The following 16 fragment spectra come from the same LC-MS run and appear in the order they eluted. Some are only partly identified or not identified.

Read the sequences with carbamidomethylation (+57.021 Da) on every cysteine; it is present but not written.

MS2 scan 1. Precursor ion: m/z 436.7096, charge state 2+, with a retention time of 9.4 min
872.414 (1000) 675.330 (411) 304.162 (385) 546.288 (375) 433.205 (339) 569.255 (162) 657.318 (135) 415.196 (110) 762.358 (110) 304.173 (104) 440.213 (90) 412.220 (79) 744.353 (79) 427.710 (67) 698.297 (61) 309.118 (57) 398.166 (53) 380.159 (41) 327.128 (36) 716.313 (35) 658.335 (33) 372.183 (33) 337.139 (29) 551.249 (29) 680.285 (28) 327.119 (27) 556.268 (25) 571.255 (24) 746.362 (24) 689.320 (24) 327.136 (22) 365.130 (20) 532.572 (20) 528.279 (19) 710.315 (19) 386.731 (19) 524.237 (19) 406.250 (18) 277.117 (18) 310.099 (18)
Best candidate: unassigned

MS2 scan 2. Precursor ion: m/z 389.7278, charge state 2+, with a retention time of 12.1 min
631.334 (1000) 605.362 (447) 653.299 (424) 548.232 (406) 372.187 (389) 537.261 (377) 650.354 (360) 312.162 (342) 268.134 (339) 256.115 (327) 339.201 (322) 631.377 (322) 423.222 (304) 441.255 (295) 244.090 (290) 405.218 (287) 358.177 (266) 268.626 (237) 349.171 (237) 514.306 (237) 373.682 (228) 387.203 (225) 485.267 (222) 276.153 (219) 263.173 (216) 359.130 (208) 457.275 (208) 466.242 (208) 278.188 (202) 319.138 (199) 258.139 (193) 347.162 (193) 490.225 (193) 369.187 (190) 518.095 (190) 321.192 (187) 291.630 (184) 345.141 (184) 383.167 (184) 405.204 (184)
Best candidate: unknown

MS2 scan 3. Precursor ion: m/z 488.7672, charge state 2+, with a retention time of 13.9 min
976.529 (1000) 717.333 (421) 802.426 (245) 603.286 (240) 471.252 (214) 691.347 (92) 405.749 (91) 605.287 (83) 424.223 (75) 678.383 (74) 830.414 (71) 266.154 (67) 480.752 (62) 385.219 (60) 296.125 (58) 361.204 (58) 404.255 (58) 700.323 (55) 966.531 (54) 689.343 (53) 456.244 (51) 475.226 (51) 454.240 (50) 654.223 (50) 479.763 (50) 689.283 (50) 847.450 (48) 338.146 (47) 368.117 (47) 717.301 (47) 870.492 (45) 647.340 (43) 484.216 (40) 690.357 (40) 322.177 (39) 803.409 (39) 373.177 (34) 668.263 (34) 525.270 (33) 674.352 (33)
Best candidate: REVSMNIK (confidence 55%)
Marked peaks:
* 385.219 = b3
* 454.240 = b4-H2O
* 479.763 = prec-H2O(2+)
* 603.286 = b5
* 674.352 = y6-NH3
* 689.343 = a6
* 717.333 = b6
* 802.426 = y7-H2O
* 803.409 = y7-NH3
* 830.414 = b7
* 976.529 = prec

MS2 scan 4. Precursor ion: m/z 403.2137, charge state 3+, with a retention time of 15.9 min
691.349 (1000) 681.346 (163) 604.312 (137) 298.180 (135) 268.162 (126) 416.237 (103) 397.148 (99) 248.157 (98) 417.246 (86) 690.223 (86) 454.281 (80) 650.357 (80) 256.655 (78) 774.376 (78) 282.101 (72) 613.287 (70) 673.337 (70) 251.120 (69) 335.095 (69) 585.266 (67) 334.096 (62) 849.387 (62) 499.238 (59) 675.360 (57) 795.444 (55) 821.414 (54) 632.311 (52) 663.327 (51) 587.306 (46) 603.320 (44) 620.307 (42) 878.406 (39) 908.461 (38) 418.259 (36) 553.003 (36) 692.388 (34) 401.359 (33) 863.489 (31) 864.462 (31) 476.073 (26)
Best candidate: no reliable match

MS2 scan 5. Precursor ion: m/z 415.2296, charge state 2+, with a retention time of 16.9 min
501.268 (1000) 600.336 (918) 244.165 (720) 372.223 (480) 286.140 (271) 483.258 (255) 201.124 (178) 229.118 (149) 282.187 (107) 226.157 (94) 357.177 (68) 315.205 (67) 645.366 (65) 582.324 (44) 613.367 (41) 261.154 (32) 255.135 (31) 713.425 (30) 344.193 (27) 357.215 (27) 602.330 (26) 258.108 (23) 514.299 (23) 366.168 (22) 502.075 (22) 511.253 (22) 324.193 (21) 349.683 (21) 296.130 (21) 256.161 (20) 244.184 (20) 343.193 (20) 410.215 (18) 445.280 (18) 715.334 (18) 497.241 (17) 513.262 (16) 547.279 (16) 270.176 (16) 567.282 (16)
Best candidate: unknown

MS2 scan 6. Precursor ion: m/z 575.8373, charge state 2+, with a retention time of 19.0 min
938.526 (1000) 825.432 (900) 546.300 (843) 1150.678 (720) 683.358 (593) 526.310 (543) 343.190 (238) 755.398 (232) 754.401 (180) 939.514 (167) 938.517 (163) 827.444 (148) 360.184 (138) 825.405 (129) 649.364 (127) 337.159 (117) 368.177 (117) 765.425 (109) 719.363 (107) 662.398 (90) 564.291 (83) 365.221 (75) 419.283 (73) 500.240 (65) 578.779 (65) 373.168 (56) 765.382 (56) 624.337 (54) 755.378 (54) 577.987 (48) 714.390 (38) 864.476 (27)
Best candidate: VLIIHSQANR (confidence 55%)
Marked peaks:
* 526.310 = y9(2+)
* 825.432 = y7
* 938.517 = y8
* 939.514 = y8 iso1

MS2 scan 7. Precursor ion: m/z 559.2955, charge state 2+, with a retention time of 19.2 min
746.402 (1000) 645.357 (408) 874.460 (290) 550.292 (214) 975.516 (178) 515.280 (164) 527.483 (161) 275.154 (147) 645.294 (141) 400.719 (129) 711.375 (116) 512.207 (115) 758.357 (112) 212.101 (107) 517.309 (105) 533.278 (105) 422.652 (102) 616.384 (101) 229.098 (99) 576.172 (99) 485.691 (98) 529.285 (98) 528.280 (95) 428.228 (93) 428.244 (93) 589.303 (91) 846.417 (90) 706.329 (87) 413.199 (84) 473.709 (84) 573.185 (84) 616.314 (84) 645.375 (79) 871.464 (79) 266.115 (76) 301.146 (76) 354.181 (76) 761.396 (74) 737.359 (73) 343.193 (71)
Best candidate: not identified

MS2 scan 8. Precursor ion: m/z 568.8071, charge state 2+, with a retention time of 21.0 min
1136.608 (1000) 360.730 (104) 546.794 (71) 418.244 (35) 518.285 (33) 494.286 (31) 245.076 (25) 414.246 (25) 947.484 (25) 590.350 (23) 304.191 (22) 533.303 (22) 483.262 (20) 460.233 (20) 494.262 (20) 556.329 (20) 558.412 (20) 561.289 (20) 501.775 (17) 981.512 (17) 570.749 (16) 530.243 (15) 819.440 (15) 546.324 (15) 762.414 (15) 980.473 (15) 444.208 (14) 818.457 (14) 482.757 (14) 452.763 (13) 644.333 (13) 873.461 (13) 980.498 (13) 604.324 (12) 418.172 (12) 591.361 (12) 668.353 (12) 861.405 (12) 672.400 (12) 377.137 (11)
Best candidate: TAEDILYRR (confidence 95%)
Chemical formula: C49H81N15O16 | Error: +0.9 ppm | From protein: D-erythritol 1-phosphate dehydrogenase (eryB, Q2YIQ2) | Taxon: Brucella abortus | Residues whose order the peaks leave open: A2-E3, Y7-R9
Marked peaks:
* 304.191 = y4(2+)
* 360.730 = y5(2+)
* 418.244 = y6(2+)
* 494.286 = y3
* 518.285 = y8(2+)
* 530.243 = b5
* 590.350 = y4-NH3
* 818.457 = y6-NH3
* 1136.608 = prec

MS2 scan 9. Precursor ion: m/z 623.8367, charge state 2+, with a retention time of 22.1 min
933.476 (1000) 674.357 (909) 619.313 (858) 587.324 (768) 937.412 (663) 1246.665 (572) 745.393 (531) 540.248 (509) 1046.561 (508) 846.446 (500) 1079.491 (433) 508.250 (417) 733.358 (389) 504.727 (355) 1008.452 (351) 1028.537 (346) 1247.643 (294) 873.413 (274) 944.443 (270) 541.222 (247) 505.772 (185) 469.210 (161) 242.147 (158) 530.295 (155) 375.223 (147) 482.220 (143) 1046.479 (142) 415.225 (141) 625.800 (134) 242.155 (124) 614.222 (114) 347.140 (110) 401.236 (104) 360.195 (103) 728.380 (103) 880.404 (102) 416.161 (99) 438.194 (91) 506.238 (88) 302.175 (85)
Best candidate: unassigned

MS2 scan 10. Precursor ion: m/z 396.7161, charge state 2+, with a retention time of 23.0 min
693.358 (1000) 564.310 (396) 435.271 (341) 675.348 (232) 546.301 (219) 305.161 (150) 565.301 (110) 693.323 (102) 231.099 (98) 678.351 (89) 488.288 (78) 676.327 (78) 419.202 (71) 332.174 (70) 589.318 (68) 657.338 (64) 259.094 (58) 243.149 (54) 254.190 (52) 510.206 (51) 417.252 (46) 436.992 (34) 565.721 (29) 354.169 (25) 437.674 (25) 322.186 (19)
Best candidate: no confident match

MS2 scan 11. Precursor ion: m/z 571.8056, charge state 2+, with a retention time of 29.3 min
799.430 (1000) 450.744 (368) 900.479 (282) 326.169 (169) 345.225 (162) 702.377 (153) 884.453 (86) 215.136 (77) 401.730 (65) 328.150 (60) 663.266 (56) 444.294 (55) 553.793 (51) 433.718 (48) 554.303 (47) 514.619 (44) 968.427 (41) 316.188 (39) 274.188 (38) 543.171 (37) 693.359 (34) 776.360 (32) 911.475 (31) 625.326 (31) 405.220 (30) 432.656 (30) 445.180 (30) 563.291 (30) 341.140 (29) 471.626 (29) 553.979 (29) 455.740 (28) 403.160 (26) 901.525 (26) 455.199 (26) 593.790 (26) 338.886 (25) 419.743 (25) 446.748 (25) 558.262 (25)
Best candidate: no peptide assigned

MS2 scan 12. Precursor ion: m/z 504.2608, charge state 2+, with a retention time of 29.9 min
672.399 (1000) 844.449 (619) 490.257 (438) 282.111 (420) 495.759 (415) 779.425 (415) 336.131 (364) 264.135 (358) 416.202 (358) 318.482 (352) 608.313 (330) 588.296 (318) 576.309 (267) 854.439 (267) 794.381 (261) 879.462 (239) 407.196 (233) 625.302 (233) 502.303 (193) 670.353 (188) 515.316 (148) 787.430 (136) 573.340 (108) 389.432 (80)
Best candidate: unidentified

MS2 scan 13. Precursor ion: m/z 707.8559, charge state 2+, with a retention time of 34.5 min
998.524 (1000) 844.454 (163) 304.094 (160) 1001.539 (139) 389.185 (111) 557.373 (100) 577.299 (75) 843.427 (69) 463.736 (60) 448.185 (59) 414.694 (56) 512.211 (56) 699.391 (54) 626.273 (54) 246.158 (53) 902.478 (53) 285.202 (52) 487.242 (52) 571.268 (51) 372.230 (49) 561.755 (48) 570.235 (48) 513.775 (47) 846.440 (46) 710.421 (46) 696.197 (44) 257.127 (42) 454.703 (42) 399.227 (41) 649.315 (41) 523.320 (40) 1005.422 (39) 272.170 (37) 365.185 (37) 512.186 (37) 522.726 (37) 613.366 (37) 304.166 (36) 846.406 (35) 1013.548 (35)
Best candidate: unassigned

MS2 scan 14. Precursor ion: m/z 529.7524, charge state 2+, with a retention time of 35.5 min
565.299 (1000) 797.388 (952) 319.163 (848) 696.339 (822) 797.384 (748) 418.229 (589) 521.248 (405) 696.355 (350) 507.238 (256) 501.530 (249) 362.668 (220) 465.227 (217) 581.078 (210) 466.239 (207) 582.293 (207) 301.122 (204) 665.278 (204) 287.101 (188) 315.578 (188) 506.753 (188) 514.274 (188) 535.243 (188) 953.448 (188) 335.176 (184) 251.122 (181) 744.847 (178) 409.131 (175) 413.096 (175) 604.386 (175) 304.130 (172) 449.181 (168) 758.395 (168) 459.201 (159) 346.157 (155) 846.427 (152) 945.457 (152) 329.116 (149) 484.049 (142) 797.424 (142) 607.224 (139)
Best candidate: no confident match

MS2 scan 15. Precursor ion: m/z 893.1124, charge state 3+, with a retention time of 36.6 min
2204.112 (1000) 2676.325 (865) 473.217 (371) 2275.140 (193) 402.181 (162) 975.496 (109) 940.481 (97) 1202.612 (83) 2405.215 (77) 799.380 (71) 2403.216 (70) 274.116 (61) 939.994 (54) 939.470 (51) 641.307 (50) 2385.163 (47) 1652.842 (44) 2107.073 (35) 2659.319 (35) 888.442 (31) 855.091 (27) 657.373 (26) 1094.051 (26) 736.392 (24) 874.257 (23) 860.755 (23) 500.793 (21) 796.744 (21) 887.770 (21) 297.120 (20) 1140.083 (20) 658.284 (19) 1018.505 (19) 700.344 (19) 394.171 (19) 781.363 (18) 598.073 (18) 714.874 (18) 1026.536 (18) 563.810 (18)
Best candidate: unassigned
Seems to contain ions of: ICQAPASAPQPENWQEIVAEKPGR, charge 3, m/z 892.78; its peaks: b3 402.181, b4 473.217, b6 641.307, b8 799.380, y14 1652.842, y20 2204.112, y21 2275.140, y22 2403.216

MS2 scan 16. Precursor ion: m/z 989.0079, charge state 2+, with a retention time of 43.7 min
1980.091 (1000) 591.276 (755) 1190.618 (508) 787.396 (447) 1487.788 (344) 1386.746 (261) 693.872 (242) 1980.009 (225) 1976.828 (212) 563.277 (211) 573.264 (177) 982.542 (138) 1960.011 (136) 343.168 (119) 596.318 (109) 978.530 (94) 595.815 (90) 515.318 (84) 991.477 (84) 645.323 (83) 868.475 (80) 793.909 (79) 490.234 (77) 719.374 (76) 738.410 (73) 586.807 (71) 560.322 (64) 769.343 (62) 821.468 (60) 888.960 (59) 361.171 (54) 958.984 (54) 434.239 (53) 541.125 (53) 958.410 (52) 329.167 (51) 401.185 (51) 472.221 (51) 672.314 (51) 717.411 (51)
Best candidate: no confident match

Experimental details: Sample source (organism): Brucella abortus. The study characterises Mpc, a lipid transport complex with homology to the Mla and Pqi systems, in Brucella abortus, looking at its roles in envelope stress tolerance, macrophage survival and outer membrane vesicle lipid composition. This proteomics dataset is a Strep-tag pull-down of MpcA from a strain carrying chromosomal MpcA-StrepTag, used to identify its interaction partners. Sample conditions: material: cell lysate; extract: Strep-tag affinity pull-down of MpcA (MagStrep XT beads). The proteins were cleaved with trypsin. Spectra from timsTOF Pro.